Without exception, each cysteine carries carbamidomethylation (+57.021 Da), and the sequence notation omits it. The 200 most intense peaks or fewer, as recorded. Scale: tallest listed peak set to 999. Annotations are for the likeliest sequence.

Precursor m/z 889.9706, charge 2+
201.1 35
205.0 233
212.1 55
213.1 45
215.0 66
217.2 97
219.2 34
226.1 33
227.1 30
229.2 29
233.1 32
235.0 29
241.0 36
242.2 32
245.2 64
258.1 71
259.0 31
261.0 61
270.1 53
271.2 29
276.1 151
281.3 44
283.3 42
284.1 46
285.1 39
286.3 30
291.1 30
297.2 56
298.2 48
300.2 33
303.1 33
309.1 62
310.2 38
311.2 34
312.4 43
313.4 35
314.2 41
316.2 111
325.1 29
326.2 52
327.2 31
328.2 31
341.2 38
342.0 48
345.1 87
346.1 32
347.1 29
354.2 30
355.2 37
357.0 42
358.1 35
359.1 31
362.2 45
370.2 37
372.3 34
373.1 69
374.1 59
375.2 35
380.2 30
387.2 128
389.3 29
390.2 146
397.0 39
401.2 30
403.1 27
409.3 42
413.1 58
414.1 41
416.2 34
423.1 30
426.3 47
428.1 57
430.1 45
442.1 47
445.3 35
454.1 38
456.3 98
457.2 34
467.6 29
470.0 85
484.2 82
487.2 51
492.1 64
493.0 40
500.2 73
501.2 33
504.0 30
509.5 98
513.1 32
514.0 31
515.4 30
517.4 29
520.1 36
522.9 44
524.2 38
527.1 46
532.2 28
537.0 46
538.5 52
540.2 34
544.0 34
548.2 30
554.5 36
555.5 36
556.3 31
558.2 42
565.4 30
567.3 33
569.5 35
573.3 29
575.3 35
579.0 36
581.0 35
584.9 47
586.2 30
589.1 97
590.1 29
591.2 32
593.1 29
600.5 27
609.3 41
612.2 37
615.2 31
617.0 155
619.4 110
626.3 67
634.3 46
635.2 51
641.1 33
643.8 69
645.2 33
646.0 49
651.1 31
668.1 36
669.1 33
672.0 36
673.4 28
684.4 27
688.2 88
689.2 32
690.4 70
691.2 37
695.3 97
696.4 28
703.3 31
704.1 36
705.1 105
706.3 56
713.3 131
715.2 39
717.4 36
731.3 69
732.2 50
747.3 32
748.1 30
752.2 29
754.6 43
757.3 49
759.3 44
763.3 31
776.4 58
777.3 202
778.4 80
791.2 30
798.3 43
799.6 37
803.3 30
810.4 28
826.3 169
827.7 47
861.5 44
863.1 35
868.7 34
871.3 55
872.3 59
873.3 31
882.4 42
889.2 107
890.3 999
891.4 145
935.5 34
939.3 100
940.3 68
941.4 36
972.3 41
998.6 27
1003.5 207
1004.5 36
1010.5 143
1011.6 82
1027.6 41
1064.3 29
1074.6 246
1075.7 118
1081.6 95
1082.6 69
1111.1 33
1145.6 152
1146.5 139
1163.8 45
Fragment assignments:
401.2: y3 +LLR
548.2: y4 +M[+15.9949]
619.4: y5 +A
690.4: y6 +A
777.3: y7 +S
1003.5: y9 +IL
1074.6: y10 +A
1145.6: y11 +A
695.3: y13 2+ +PF
205.0: b2 +GM[+15.9949]
276.1: b3 +A
390.2: b4 +N
487.2: b5 +P
634.3: b6 +F
705.1: b7 +A
776.4: b8 +A
258.1: b3-H2O
373.1: b4-NH3
470.0: b5-NH3
688.2: b7-NH3
689.2: b7-NH3 isotope
706.3: b7 isotope
778.4: y7 isotope
1004.5: y9 isotope
1075.7: y10 isotope
1146.5: y11 isotope
Proposed peptide: GM[+15.9949]ANPFAAILSAAM[+15.9949]LLR 0.99
Modified residues: oxidation on M2 and oxidation on M14
Theoretical neutral mass: 1777.9219 Da
Precursor error: +2.7 ppm
Share of listed intensity explained: 23%
Backbone bonds with an ion: 12 of 16
Taxon: Bacillus subtilis
Measured neutral mass: 1777.927 Da

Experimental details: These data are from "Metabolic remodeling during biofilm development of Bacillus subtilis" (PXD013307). Sample origin: Bacillus subtilis subsp. subtilis NCIB 3610 = ATCC 6051 = DSM 10. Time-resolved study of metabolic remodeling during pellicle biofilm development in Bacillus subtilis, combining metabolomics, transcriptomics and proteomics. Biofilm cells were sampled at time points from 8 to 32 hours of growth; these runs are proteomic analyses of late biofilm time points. Sample details: strain: NCIB 3610; material: pellicle biofilm cells; time: 32 h. The digesting enzyme was trypsin. Fragmentation: HCD. Fragment tolerance: 0.5 m/z.